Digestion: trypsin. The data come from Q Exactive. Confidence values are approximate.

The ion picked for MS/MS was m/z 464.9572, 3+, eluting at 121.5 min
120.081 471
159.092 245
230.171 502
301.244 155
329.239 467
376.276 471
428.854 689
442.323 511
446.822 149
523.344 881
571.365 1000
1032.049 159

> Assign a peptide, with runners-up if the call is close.
[TMT6plex]-VLEWIFK[TMT6plex] [99%]

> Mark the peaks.
b3 (571.365), y2 (523.344), b2 (442.323), intact tag (230.171), imm(F) (120.081), y1 (376.276), b1 (329.239), imm(W) (159.092), a1 (301.244)

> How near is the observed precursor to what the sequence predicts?
The expected m/z is 464.9600, making the error -6.1 ppm.

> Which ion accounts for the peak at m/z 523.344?
What appears at m/z 523.344 is y2, namely the last 2 residues (FK), charge 1+.

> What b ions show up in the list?
b1, b2 and b3.

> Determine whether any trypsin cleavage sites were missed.
None were missed.